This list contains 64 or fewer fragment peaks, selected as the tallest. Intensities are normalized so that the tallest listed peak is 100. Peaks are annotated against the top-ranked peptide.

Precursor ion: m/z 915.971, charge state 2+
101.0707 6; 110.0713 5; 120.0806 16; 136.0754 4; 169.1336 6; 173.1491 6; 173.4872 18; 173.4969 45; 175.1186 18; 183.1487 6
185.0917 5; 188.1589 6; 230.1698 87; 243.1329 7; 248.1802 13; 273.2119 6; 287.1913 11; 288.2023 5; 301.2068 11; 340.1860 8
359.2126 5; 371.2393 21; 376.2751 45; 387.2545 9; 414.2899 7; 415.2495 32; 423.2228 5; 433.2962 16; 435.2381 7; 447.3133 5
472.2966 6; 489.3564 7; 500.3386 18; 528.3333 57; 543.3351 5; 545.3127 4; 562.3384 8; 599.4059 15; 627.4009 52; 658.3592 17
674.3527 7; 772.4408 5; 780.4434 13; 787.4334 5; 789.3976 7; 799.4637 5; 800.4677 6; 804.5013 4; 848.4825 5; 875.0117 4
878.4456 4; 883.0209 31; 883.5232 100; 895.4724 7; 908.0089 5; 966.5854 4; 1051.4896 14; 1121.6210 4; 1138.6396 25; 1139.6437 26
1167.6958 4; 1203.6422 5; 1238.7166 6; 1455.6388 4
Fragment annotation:
y(1) 376.2751
y(2) 433.2962
y(3) 562.3384
y(5) 780.4434
y(6) 895.4724
b(1) 301.2068
b(2) 414.2899
b(3) 543.3351
b(4) 658.3592
b(5) 789.3976
b(7) 1051.4896
y(3)-NH3 545.3127
y(6)-NH3 878.4456
a(1) 273.2119
imm. F 120.0806
tag ion 230.1698
ID: (+229.16)-ALEDMFDAFEGK(+229.16) - 99%
Elemental formula: C77[13C]8H129N15[15N]2O25S; Cleavages seen: 10 of 11; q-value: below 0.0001; Neutral mass: 1829.927 Da

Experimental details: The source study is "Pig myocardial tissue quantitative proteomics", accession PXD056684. The origin of the sample is Sus scrofa domesticus. The sample: strain: Large White; material: myocardial tissue. Proteins were cut into peptides with trypsin. Spectra from Orbitrap Fusion, fragmentation method HCD.